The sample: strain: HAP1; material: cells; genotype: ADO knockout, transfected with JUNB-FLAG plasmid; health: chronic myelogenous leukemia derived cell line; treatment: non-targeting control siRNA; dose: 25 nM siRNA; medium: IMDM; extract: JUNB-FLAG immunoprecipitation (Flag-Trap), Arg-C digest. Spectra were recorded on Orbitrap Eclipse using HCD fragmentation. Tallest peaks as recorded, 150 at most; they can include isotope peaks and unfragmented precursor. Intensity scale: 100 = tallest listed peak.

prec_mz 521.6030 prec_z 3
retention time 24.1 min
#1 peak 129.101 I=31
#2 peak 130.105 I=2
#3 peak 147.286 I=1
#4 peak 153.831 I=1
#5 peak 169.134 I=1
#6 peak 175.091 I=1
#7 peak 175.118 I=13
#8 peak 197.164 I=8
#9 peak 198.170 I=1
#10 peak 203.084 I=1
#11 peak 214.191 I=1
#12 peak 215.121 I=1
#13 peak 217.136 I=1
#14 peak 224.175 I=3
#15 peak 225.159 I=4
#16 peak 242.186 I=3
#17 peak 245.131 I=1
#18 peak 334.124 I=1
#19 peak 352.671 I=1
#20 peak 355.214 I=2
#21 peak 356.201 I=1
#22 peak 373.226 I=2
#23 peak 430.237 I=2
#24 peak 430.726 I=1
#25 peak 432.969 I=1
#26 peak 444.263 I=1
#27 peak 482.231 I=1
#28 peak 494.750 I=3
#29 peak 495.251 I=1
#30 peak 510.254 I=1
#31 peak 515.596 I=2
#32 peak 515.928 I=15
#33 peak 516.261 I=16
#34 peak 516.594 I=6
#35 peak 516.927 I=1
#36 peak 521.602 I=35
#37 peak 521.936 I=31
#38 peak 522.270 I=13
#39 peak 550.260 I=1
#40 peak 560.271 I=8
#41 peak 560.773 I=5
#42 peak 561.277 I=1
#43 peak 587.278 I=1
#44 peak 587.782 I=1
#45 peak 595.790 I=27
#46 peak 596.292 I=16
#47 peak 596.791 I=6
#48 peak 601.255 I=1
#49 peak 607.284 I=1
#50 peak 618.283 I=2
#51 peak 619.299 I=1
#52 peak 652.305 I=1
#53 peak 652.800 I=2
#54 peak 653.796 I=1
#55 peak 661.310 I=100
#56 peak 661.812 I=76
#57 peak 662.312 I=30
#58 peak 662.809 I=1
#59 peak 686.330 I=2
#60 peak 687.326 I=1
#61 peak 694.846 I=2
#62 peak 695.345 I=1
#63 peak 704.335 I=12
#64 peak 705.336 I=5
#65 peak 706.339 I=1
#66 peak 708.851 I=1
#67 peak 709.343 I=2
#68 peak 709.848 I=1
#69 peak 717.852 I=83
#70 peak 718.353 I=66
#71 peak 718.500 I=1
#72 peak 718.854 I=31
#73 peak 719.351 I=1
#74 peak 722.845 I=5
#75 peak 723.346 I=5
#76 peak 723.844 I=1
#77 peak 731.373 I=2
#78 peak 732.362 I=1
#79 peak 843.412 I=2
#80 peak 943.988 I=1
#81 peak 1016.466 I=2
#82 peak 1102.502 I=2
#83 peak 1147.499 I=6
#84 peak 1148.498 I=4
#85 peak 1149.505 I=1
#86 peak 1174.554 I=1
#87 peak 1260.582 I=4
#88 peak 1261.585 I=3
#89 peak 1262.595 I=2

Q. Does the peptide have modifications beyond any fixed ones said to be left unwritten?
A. No.

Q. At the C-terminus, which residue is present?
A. The residue is arginine (R).

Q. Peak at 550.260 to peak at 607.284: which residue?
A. The interval measures 57.024 and matches glycine (G), residue mass 57.021.

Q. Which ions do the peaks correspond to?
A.
175.118 y(1)
550.260 y(4)
607.284 y(5)
704.335 y(6)
352.671 y(6)^2+
430.726 y(7)^2+
494.750 y(8)^2+
560.271 y(9)^2+
595.790 y(10)^2+
661.310 y(11)^2+
717.852 y(12)^2+
242.186 b(2)
373.226 b(3)
444.263 b(4)
430.237 b(7)^2+
694.846 b(12)^2+
843.412 y(7)-NH3
1102.502 y(9)-NH3
587.278 y(10)-NH3^2+
652.305 y(11)-H2O^2+
652.800 y(11)-NH3^2+
708.851 y(12)-H2O^2+
709.343 y(12)-NH3^2+
224.175 b(2)-H2O
225.159 b(2)-NH3
355.214 b(3)-H2O
356.201 b(3)-NH3
686.330 b(6)-NH3
214.191 a(2)
515.596 p-H2O^3+
515.928 p-NH3^3+
521.602 p^3+
175.091 internal MA-CO
203.084 internal MA
217.136 internal LM-CO
245.131 internal LM
334.124 internal MAM
495.251 y(8)^2+ isotope
516.261 p-NH3^3+ isotope
516.594 p-NH3^3+ 2nd isotope
516.927 p-NH3^3+ 3rd isotope
521.936 p^3+ isotope
522.270 p^3+ 2nd isotope
560.773 y(9)^2+ isotope
561.277 y(9)^2+ 2nd isotope
587.782 y(10)-NH3^2+ isotope
596.292 y(10)^2+ isotope
596.791 y(10)^2+ 2nd isotope
661.812 y(11)^2+ isotope
662.312 y(11)^2+ 2nd isotope
662.809 y(11)^2+ 3rd isotope
695.345 b(12)^2+ isotope
705.336 y(6) isotope
706.339 y(6) 2nd isotope
709.848 y(12)-NH3^2+ isotope
718.353 y(12)^2+ isotope
718.854 y(12)^2+ 2nd isotope
719.351 y(12)^2+ 3rd isotope

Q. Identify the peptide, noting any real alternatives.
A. KLMAMQRPGPYDR
How sure: 0.99

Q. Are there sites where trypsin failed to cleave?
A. 1, namely after K1.

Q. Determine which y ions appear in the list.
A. y1, y4, y5, y6, y7, y8, y9, y10, y11 and y12.